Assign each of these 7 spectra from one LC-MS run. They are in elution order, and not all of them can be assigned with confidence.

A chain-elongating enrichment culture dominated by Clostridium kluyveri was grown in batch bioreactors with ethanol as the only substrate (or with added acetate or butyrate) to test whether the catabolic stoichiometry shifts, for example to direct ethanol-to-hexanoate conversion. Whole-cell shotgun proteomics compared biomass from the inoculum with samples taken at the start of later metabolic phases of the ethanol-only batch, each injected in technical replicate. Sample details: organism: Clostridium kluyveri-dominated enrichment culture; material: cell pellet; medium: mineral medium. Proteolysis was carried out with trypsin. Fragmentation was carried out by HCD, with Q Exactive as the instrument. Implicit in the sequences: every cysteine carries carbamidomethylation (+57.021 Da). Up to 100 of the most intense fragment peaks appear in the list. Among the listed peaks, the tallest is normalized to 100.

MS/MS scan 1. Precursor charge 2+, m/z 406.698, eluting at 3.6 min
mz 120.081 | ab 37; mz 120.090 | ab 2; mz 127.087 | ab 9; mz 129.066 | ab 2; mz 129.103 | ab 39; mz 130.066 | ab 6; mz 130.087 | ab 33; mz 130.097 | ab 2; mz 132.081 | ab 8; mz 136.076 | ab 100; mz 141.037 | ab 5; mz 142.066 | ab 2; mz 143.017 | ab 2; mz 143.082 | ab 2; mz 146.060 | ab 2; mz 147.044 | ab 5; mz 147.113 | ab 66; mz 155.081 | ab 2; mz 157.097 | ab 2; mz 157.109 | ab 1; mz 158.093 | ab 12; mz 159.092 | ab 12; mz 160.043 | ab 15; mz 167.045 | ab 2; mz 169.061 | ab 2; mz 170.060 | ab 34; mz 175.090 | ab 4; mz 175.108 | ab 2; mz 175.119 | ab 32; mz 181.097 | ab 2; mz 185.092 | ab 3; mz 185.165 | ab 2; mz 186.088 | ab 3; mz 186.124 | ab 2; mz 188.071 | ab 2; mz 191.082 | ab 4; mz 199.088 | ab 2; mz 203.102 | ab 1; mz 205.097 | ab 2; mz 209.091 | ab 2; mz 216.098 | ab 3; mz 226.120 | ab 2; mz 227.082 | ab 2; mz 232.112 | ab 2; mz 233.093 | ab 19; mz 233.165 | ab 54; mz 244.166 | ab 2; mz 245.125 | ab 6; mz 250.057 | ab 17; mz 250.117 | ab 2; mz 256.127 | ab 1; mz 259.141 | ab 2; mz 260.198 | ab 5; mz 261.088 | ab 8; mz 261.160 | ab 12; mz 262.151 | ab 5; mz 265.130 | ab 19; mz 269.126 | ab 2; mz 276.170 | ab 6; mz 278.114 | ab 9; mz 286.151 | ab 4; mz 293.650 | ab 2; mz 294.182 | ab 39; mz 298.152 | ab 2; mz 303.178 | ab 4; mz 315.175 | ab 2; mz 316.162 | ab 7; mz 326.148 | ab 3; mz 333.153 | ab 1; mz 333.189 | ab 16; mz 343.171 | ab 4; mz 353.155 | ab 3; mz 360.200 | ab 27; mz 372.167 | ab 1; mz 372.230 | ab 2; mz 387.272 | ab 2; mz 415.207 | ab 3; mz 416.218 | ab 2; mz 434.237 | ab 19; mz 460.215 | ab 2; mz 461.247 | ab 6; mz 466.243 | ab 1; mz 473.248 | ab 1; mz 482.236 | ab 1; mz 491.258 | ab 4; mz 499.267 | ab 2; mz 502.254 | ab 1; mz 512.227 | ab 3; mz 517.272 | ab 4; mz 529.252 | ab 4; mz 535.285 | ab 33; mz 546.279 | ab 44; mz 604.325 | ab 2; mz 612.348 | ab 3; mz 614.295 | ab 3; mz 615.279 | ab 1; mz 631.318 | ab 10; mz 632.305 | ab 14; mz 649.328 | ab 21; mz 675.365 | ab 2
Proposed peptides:
- YNTTASR, 95%
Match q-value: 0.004
Ions assigned: {"136.076": "immonium Y", "535.285": "y5", "175.119": "y1", "649.328": "y6", "434.237": "y4", "333.189": "y3", "632.305": "y6-NH3", "158.093": "y1-NH3", "631.318": "y6-H2O", "278.114": "b2", "261.088": "b2-NH3", "316.162": "y3-NH3", "245.125": "y2-NH3", "262.151": "y2", "517.272": "y5-H2O", "259.141": "y5-H2O++", "250.117": "a2", "315.175": "y3-H2O", "157.109": "y1-H2O"}

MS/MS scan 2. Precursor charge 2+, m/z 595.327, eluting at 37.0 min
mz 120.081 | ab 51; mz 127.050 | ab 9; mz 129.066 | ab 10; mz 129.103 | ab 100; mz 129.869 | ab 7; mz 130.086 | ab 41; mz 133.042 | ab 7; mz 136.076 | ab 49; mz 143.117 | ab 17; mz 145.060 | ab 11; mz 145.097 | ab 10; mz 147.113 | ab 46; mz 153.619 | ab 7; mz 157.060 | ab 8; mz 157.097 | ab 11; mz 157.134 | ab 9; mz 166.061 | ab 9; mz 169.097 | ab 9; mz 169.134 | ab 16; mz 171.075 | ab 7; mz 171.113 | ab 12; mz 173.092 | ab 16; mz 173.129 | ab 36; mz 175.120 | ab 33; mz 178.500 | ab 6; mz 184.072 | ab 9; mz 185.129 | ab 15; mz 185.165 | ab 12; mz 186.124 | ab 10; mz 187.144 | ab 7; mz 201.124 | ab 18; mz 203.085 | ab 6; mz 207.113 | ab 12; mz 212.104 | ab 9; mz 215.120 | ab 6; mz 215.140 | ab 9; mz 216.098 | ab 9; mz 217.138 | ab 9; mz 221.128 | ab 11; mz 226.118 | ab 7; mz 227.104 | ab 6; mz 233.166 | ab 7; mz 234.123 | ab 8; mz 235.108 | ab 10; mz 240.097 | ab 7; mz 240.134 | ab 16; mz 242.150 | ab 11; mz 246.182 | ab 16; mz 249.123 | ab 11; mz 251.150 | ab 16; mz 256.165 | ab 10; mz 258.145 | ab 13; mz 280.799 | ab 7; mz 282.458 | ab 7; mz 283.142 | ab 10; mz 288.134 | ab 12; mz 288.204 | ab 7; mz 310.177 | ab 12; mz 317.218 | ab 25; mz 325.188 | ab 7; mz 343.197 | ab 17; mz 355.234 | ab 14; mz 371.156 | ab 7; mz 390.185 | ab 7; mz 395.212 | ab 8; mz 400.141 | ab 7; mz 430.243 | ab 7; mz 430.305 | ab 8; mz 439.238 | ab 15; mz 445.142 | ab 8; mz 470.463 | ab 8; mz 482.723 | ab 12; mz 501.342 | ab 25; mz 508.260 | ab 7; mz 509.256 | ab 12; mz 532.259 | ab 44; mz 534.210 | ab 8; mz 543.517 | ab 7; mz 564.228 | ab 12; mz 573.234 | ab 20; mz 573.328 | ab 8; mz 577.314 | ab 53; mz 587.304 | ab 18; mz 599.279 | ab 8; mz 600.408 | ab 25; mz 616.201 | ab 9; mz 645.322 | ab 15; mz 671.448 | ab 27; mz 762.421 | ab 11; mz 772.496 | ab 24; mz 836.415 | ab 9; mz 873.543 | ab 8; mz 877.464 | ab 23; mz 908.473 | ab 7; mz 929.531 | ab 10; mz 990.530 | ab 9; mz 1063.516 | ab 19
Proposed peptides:
- GGSDTTAVAIAVK, 99%
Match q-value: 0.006
Ions assigned: {"129.103": "y1-H2O", "147.113": "y1", "130.086": "y1-NH3", "671.448": "y7", "317.218": "y3", "501.342": "y5", "600.408": "y6", "772.496": "y8", "246.182": "y2", "184.072": "b3-H2O", "873.543": "y9", "430.305": "y4"}

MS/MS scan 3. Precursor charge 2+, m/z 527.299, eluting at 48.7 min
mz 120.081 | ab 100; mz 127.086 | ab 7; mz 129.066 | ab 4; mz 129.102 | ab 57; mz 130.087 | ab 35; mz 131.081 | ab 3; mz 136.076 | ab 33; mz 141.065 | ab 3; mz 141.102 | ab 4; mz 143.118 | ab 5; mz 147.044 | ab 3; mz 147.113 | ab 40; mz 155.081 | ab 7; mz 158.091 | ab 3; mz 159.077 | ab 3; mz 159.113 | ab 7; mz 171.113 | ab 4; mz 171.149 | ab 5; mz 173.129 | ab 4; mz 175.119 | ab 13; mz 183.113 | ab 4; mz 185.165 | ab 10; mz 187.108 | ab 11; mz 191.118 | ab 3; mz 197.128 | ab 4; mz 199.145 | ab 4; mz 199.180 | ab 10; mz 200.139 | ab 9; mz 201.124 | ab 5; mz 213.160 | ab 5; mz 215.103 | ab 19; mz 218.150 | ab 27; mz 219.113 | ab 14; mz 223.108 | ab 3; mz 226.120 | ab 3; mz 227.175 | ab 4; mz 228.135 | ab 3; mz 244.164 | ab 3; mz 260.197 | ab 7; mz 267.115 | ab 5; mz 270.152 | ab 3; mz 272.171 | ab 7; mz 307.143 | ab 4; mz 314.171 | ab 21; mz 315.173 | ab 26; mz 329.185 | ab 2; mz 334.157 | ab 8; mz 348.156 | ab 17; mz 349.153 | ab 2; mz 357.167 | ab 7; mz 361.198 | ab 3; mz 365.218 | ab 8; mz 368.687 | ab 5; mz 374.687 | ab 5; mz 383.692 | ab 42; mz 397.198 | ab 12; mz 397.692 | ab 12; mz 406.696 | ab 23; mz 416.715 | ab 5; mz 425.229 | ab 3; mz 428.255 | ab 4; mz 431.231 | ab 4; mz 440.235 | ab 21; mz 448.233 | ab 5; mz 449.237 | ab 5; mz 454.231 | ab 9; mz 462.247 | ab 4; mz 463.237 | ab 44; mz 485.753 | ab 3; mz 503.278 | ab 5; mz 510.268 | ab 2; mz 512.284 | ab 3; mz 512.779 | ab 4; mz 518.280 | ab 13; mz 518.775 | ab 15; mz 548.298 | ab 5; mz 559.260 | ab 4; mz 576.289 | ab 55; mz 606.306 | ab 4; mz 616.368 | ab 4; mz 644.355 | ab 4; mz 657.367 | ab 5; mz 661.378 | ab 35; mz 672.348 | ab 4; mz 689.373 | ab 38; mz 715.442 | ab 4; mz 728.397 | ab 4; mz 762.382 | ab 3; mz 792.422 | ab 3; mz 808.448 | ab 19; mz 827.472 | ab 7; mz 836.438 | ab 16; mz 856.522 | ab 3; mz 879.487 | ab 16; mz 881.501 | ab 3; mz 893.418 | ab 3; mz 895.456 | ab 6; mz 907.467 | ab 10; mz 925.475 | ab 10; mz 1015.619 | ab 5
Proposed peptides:
- RGFTNIFAK, 90%
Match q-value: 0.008
Ions assigned: {"120.081": "immonium F", "129.102": "y1-H2O", "576.289": "b5", "147.113": "y1", "689.373": "b6", "661.378": "a6", "130.087": "y1-NH3", "218.150": "y2", "440.235": "y8-H2O++", "808.448": "a7", "836.438": "b7", "200.139": "y2-H2O", "365.218": "y3", "548.298": "a5", "201.124": "y2-NH3", "559.260": "b5-NH3", "462.247": "b4", "672.348": "b6-NH3", "361.198": "b3"}

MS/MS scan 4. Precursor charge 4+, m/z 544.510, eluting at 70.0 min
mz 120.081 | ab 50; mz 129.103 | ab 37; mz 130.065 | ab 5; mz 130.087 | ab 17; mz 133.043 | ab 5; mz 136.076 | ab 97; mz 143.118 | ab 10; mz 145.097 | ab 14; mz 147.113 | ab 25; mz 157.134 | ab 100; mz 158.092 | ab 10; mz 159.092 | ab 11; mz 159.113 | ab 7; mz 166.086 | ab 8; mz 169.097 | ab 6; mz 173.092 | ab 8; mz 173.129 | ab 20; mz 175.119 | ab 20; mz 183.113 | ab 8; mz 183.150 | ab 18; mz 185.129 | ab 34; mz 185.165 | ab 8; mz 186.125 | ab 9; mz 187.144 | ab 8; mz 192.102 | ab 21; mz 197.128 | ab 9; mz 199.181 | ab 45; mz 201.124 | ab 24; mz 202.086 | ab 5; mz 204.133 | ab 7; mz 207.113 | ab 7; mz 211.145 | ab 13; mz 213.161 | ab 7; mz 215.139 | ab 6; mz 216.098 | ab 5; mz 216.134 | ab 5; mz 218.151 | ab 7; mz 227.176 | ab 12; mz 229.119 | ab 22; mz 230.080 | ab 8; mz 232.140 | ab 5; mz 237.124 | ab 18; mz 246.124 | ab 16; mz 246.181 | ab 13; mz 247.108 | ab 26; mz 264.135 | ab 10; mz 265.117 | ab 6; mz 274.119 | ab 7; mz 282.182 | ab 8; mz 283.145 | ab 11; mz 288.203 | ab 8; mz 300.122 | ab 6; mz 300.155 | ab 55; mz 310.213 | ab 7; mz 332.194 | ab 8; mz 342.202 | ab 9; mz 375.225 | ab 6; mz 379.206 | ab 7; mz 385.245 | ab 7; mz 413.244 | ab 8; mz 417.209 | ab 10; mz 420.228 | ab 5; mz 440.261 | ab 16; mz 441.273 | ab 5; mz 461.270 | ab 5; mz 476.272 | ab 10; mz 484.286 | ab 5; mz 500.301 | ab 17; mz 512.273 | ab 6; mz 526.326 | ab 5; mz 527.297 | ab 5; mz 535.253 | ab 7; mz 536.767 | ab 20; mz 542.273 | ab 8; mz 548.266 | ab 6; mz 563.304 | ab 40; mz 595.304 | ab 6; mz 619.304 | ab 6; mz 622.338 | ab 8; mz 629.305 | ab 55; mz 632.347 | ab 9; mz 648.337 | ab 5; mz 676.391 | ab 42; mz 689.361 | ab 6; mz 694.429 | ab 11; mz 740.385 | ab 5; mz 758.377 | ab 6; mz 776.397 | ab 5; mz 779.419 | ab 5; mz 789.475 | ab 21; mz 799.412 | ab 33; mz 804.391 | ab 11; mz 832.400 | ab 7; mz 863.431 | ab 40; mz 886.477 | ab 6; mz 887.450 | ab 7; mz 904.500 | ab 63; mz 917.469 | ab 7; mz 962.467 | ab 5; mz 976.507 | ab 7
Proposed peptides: unknown

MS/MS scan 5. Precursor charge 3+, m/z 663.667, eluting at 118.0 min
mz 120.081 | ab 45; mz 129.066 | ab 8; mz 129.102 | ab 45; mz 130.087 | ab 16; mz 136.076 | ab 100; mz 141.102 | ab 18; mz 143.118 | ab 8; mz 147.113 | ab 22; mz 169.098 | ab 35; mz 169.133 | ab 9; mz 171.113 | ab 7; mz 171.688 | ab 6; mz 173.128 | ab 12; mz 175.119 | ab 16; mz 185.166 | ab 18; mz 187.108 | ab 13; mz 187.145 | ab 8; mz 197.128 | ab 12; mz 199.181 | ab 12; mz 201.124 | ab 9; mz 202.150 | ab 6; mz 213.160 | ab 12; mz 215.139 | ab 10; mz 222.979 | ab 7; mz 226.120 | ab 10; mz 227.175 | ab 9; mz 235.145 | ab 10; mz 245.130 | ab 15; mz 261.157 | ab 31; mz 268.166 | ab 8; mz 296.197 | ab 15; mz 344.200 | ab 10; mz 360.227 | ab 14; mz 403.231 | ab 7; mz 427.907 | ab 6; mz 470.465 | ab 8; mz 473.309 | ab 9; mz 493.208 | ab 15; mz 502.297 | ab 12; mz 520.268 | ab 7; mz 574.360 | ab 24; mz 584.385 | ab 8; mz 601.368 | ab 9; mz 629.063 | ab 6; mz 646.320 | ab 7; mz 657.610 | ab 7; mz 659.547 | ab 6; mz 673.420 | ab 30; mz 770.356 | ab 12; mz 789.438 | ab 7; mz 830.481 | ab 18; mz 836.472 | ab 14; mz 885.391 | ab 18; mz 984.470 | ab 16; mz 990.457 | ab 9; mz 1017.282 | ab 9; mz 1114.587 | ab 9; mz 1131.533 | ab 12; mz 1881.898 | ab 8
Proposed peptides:
- VLSSEEMVDYYVTLVNK, 99%
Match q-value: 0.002
Ions assigned: {"136.076": "immonium Y", "129.102": "y1-H2O", "261.157": "y2", "673.420": "y6", "574.360": "y5", "147.113": "y1", "185.166": "a2", "130.087": "y1-NH3", "836.472": "y7", "360.227": "y3", "213.160": "b2", "990.457": "b9", "1114.587": "y9", "473.309": "y4"}

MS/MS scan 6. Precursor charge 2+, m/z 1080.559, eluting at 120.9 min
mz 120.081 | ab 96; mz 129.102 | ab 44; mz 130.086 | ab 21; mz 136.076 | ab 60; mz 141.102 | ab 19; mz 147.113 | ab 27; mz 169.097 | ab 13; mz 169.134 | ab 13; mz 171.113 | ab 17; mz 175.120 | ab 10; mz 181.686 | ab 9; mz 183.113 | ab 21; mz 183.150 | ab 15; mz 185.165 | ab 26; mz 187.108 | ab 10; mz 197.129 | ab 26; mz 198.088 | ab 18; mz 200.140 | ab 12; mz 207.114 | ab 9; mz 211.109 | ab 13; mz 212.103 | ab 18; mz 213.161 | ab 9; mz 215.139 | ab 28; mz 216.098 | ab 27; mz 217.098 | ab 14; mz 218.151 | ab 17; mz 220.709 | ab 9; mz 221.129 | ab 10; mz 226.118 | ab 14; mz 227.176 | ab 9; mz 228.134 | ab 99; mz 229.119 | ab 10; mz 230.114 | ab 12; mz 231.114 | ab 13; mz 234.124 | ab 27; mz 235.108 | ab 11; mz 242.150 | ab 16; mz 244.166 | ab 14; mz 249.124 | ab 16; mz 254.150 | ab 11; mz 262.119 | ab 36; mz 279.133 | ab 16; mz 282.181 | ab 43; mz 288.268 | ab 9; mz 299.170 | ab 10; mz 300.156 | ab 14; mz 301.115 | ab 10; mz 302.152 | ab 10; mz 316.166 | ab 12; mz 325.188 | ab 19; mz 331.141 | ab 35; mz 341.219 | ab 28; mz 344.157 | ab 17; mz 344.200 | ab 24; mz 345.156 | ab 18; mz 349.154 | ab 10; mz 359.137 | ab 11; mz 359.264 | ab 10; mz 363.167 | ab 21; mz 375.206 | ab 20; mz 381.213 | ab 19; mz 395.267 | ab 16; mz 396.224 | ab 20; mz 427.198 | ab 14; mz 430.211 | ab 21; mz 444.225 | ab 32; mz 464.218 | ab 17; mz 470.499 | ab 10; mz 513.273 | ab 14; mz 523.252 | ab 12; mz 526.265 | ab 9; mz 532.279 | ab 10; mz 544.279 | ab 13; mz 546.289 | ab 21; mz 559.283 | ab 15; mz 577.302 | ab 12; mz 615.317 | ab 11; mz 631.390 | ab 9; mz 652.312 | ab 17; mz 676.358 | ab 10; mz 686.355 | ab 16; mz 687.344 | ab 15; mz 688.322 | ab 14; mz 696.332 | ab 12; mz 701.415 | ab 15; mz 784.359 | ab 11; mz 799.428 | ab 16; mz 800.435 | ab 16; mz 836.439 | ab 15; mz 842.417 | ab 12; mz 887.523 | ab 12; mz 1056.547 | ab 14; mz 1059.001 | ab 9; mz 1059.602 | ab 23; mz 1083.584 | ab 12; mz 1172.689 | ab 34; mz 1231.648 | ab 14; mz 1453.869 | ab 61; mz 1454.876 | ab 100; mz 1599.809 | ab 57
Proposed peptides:
- INFSVPTGNFGNILAAYYAK, 99%
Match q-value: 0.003
Ions assigned: {"228.134": "b2", "120.081": "immonium F", "136.076": "immonium Y", "1599.809": "y15", "129.102": "y1-H2O", "444.225": "b4-H2O", "341.219": "int. NIL", "147.113": "y1", "130.086": "y1-NH3", "375.206": "b3", "381.213": "y3", "218.151": "y2", "800.435": "y7 M+1", "686.355": "y6", "799.428": "y7", "544.279": "y4", "211.109": "b2-NH3", "1083.584": "y10", "200.140": "a2", "615.317": "y5", "526.265": "y4-H2O"}

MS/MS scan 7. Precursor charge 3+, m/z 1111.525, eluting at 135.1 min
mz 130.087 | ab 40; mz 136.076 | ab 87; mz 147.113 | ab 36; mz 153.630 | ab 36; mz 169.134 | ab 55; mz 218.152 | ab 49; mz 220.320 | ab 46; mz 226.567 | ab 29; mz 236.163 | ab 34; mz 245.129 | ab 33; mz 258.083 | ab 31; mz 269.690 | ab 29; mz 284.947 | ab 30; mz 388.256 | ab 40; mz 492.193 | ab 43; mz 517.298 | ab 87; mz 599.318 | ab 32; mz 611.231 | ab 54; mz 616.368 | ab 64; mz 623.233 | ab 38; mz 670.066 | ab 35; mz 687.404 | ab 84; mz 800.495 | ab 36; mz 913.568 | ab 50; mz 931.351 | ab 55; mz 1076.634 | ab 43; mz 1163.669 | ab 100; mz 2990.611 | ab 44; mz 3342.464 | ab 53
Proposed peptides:
- YGMM[Oxidation]GMPFPVEYGGSGTDYLSYIIAVEGLAK, 30%
- YGM[Oxidation]MGMPFPVEYGGSGTDYLSYIIAVEGLAK, 30%
- YGMMGM[Oxidation]PFPVEYGGSGTDYLSYIIAVEGLAK, 25%
Ions assigned (best match): {"1163.669": "y11", "136.076": "immonium Y", "517.298": "y5", "687.404": "y7", "616.368": "y6", "931.351": "b8", "913.568": "y9", "218.152": "y2", "492.193": "b5-CH4SO", "1076.634": "y10", "130.087": "y1-NH3", "388.256": "y4", "623.233": "b6-CH4SO", "147.113": "y1", "800.495": "y8", "245.129": "int. PF"}